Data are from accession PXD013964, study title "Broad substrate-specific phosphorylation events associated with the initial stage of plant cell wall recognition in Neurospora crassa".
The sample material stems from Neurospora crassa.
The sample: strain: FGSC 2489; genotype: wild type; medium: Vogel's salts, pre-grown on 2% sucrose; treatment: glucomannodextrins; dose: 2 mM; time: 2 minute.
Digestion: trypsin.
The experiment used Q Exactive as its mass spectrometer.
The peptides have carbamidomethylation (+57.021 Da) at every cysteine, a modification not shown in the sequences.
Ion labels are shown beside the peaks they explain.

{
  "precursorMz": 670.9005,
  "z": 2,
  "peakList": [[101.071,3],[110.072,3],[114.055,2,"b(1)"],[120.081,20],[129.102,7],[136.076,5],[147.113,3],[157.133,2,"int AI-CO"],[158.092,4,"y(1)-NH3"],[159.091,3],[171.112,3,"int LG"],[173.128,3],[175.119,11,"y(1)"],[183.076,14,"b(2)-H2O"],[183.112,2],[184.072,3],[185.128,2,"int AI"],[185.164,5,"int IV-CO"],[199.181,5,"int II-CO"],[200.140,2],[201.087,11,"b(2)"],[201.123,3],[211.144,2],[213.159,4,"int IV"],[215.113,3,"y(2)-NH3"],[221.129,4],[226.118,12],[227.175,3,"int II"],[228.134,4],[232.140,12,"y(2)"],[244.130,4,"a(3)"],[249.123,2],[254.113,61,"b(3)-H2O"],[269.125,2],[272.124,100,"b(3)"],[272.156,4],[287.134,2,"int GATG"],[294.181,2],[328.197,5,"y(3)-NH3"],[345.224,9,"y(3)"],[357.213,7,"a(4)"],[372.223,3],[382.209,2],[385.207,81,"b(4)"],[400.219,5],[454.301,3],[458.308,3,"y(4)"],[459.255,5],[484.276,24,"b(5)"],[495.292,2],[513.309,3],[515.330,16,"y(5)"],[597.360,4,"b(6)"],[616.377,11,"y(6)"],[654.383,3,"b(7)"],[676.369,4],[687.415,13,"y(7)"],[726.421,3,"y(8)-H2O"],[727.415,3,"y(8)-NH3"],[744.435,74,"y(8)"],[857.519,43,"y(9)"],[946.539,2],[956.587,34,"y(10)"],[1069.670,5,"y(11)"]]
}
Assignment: (+42.01)-ASAIVLGATGIIGR (secure, 99%)
Chemical formula: C59H105N17O18; Monoisotopic mass: 1339.7823 Da; Precursor mass error: +3.1 ppm; Matched intensity: 83%; Bonds covered: 13 of 13; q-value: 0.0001; Protein: NAD dependent epimerase/dehydratase (NCU00884, Q7SFE7); Residues: 2-15; Species: Neurospora crassa; Measured neutral mass: 1339.786 Da